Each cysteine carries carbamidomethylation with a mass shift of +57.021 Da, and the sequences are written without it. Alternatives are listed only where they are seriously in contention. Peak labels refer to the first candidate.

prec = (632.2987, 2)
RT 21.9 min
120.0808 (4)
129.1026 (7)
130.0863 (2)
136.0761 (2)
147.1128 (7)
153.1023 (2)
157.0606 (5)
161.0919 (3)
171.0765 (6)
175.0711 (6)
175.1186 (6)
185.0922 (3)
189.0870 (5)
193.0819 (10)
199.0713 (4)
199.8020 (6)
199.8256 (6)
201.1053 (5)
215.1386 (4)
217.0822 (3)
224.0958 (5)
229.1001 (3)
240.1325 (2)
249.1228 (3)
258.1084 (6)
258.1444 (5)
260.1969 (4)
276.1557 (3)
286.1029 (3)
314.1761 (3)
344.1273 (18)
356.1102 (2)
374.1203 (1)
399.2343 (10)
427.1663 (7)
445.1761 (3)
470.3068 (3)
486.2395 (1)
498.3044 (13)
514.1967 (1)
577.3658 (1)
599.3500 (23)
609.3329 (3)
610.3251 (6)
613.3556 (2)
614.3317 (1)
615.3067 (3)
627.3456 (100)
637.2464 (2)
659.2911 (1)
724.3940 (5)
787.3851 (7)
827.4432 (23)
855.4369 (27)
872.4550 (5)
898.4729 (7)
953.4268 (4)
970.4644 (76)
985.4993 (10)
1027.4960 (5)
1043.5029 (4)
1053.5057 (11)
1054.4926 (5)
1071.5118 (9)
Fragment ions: y2 193.0819, y6 637.2464, b3 399.2343, b4 498.3044, b5 627.3456, b5^2+ 314.1761, b6 724.3940, b7 855.4369, b8 970.4644, b9 1071.5118, y2-H2O 175.0711, b5-H2O 609.3329, b9-H2O 1053.5057, b9-NH3 1054.4926, a4 470.3068, a5 599.3500, a7 827.4432, int. TS-CO 161.0919, int. TS-H2O 171.0765, int. TS 189.0870, int. DT-H2O 199.0713, int. PM-CO 201.1053, int. DT 217.0822, int. PM 229.1001, int. PMD 344.1273, int. PMDT 445.1761
Best hit: RIEVEPMDTSS
Conf.: confident
Runners-up: none close
Modifications: none
Formula: C51H86N14O21S
Theoretical neutral mass: 1262.5813 Da
Mass error: +1.2 ppm
Matched intensity: 71%
Protein's organism: Apis mellifera
Precursor neutral mass: 1262.583 Da

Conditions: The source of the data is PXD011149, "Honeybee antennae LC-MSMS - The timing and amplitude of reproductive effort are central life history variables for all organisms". The sample was sourced from Apis mellifera. Protease used: trypsin. These spectra were measured on Q Exactive.